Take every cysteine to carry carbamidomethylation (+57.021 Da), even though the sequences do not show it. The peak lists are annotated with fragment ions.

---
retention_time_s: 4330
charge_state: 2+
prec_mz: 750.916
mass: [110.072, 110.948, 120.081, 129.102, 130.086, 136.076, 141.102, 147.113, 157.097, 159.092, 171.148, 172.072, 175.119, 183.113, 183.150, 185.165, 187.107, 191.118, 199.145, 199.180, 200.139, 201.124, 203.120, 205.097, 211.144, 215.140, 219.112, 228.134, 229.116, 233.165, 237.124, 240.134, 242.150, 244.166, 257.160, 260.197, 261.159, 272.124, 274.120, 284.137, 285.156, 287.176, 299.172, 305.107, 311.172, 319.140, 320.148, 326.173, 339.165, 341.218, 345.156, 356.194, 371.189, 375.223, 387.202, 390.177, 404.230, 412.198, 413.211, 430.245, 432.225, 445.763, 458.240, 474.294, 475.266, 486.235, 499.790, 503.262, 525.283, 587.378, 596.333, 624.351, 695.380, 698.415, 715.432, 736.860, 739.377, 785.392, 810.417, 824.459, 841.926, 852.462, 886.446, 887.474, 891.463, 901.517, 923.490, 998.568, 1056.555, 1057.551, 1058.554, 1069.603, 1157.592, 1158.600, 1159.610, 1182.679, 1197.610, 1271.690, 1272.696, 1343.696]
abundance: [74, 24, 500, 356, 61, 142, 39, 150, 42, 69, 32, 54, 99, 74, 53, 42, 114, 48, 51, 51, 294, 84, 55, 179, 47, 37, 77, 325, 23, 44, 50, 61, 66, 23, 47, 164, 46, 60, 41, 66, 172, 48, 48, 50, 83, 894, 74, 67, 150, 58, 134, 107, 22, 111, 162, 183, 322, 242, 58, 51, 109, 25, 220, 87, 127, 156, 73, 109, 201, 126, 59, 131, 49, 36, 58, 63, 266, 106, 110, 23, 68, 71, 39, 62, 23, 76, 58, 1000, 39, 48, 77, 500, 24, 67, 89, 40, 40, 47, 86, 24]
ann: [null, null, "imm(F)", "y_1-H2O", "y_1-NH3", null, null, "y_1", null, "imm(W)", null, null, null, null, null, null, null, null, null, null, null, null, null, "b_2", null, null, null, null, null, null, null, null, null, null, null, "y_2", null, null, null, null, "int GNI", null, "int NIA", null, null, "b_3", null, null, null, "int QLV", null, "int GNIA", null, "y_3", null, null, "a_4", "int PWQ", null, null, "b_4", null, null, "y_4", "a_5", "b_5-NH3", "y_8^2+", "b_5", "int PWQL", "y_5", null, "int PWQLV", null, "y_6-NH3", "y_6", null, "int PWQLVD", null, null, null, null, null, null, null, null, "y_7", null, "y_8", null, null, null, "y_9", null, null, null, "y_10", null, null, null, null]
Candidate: FGNIAPWQLVDIK
Certainty: 99%
Chemical formula: C72H109N17O18
Matched intensity: 57%
Cleavages seen: 11 of 12
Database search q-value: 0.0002
Taxon: Psylliodes chrysocephalus
Order not shown by the fragments: F1-G2

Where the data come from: Source organism: Psylliodes chrysocephalus. Whole bodies of four females pooled, urea/thiourea extraction, chloroform/methanol precipitation, trypsin digestion in RapiGest, C18 StageTip cleanup; nano-LC reversed phase on Q Exactive HF, data-dependent top-10 HCD, label-free quantification in MaxQuant. Proteolysis was carried out with trypsin. How were the ions fragmented? By HCD.